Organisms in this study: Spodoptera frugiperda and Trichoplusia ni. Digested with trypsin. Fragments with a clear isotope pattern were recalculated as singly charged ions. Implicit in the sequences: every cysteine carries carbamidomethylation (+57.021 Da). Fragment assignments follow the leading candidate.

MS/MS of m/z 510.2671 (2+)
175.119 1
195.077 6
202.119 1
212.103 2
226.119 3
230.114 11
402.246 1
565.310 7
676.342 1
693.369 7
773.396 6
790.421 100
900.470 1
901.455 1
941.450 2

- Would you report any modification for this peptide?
  Modifications to report: none.

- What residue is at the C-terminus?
  Arginine, written R.

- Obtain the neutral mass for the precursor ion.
  1018.520 Da, i.e. (m/z − 1.00728) × 2.

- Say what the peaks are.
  {"y6": 790.421, "b2": 230.114, "y4": 565.310, "y5": 693.369, "y6-NH3": 773.396, "internal-QP": 226.119, "b2-H2O": 212.103, "y7-NH3": 901.455, "a2": 202.119, "y5-NH3": 676.342, "y3": 402.246, "y1": 175.119}

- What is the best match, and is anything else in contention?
  TQPQYNLR (0.99)

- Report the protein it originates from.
  Plasminogen activator inhibitor 1 RNA-binding protein (LOC118266810, A0A2H1WD76, Spodoptera frugiperda), residues 269 to 276 (other genes whose proteins hold it: 1).

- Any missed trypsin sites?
  None were missed.

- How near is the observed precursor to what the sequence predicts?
  Calculated m/z 510.2671 implies an error of +0.1 ppm.